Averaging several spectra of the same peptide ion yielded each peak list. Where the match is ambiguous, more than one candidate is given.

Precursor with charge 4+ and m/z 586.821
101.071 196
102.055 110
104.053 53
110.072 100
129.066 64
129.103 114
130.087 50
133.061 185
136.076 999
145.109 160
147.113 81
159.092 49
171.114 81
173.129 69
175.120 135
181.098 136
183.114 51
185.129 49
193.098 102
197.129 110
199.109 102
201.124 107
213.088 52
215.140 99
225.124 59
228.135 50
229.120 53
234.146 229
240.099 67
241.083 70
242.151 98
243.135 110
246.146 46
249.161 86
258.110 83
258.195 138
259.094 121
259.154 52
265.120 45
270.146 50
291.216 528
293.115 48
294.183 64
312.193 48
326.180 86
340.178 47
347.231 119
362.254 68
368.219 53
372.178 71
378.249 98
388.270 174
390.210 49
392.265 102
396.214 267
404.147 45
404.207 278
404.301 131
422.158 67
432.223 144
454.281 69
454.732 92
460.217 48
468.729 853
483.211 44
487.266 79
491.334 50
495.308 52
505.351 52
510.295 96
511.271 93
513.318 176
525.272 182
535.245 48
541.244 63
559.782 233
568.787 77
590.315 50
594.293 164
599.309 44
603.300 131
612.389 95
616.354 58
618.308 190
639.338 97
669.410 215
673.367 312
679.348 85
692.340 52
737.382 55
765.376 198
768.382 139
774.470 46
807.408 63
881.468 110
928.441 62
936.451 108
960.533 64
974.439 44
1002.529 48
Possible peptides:
  [iTRAQ4plex]-IPSAVGYQPTLATDLGALQER - 99%
Modified residues: an iTRAQ 4-plex tag on the N-terminus; Molecular formula: C101[13C]3H170N27[15N]O33; Theoretical neutral mass: 2343.2556 Da; Backbone bonds with an ion: 9 of 20
Peak assignments:
101.071	Imm-Q
102.055	Imm-E
136.076	Imm-Y
145.109	whole tag
175.120	y1
228.135	internal AVG
242.151	internal LGA
258.195	b1
294.183	internal PTL-H2O
312.193	internal PTL
432.223	y3
495.308	b4-H2O
513.318	b4
599.309	internal PTLATD
612.389	b5
669.410	b6
673.367	y6
960.533	b8
1002.529	y9

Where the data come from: Sample origin: Plasmodium falciparum. For these spectra the fragmentation method was HCD.